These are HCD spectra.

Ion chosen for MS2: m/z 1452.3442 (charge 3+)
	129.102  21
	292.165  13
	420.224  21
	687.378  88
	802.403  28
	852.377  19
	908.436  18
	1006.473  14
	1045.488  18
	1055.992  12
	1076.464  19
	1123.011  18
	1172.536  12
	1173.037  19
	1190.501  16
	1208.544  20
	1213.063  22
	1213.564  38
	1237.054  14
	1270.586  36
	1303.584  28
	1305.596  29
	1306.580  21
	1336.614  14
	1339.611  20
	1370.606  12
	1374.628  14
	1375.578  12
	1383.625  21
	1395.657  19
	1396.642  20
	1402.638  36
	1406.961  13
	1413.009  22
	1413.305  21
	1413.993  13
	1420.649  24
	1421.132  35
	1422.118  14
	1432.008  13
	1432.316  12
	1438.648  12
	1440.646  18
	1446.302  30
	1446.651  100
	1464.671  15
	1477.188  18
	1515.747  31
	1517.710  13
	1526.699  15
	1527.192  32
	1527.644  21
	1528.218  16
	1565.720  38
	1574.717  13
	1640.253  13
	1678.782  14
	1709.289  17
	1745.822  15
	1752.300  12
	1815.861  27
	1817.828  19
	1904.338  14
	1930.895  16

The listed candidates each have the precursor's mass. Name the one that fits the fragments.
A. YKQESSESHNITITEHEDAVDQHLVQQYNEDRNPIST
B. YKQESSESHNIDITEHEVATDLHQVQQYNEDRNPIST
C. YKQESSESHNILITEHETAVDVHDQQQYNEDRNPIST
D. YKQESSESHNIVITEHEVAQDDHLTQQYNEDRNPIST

D; YKQESSESHNIVITEHEVAQDDHLTQQYNEDRNPIST. b and y ions matched in the spectrum: 17 for A, 16 for B, 15 for C and 34 for D.

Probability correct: 0.99
Matched peaks: 292.165 b2, 420.224 b3, 687.378 y6, 802.403 y7, 852.377 b7, 908.436 y15^2+, 1006.473 b17^2+, 1045.488 y9, 1055.992 b18^2+, 1076.464 b9, 1123.011 y19^2+, 1172.536 y20^2+, 1173.037 y20^2+ M+1, 1190.501 b10, 1208.544 y10, 1213.063 b21^2+, 1213.564 b21^2+ M+1, 1237.054 y21^2+, 1270.586 b22^2+, 1303.584 b11, 1305.596 y22^2+, 1336.614 y11, 1395.657 b24^2+, 1402.638 b12, 1420.649 y24^2+, 1446.651 prec-17^3+, 1464.671 y12, 1477.188 y25^2+, 1515.747 b13, 1517.710 y26-18^2+, 1526.699 y26^2+, 1527.192 y26^2+ M+1, 1565.720 y13, 1574.717 y27-17^2+, 1640.253 y28^2+, 1678.782 y14, 1745.822 b15, 1752.300 y30^2+, 1815.861 y15, 1904.338 b32-17^2+, 1930.895 y16